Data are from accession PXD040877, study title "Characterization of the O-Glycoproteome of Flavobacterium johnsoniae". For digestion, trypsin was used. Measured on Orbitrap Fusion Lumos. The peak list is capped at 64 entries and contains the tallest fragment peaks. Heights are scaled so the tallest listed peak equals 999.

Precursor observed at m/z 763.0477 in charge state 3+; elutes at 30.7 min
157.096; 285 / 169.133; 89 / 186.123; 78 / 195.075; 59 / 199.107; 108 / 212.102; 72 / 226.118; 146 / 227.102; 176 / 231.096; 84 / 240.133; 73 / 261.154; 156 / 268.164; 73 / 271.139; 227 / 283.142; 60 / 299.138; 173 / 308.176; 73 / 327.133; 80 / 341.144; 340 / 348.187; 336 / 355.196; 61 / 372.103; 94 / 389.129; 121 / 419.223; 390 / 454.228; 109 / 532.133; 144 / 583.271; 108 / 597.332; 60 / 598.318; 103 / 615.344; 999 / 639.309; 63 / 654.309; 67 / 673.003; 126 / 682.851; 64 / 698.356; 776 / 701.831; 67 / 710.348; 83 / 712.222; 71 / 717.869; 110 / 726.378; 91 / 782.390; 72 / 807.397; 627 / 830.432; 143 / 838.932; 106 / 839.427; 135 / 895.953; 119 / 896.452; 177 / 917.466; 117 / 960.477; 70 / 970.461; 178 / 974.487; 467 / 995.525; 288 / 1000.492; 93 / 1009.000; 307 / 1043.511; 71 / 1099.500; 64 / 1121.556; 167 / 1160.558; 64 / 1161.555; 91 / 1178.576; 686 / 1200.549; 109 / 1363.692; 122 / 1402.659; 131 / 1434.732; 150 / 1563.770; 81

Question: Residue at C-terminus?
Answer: It is lysine (K).

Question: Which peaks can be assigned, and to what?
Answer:
261.154 y2 +NK
348.187 y3 +S
419.223 y4 +A
615.344 y6 +PV
308.176 y6^2
830.432 y8 +SQ
917.466 y9 +S
974.487 y10 +G
1121.556 y11 +F
1178.576 y12 +G
1363.692 y13 +K(cam)
1434.732 y14 +A
717.869 y14^2
1563.770 y15 +E
782.390 y15^2
838.932 y16^2 +L
895.953 y17^2 +N
960.477 y18^2 +E
1009.000 y19^2 +P
673.003 y19^3
157.096 b2 +GV
271.139 b3 +N
597.332 y6-18
598.318 y6-17
726.378 y7-17
1160.558 y12-18
1161.555 y12-17
1000.492 y19-17^2
199.107 int PE-28
212.102 int NP
226.118 int QP
227.102 int PE
268.164 int PVA
341.144 int NPE
355.196 int PVAS
454.228 int PENL
583.271 int PENLE
654.309 int PENLEA
839.427 y16^2+i
896.452 y17^2+i

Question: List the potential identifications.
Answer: GVNPENLEAK(cam)GFGSSQPVASNK (confidence 90%)